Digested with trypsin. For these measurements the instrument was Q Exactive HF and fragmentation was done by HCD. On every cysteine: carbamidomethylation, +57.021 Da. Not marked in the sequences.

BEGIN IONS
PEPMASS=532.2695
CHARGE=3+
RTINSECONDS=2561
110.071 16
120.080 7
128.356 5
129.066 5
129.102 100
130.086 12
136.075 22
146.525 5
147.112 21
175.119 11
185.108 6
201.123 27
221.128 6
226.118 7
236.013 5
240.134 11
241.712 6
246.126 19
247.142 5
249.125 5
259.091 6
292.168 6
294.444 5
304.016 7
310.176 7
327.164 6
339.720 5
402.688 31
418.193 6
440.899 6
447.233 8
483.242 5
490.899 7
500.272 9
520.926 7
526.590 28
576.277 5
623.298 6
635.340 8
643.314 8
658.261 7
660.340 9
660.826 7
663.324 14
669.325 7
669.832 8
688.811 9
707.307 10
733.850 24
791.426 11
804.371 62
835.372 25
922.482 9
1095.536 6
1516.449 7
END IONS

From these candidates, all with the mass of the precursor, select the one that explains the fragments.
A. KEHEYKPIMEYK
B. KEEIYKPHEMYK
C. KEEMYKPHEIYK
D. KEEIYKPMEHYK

Result: D, KEEIYKPMEHYK. How many b and y ions does each candidate match? 5 for A, 12 for B, 5 for C and 14 for D.

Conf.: very strong
Marked peaks: 147.112: y1 +K, 310.176: y2 +Y, 447.233: y3 +H, 576.277: y4 +E, 707.307: y5 +M, 804.371: y6 +P, 402.688: y6 2+, 1095.536: y8 +YK, 669.325: y10 2+ +EI, 733.850: y11 2+ +E, 500.272: b4, 663.324: b5 +Y, 791.426: b6 +K, 643.314: b10 2+, 129.102: y1-H2O, 130.086: y1-NH3, 660.826: y10-NH3 2+, 240.134: b2-H2O, 483.242: b4-NH3, 635.340: a5, 526.590: prec-NH3 3+, 259.091: internal EE, 658.261: internal PMEHY, 110.071: H immonium, 136.075: Y immonium, 669.832: y10 2+ M+1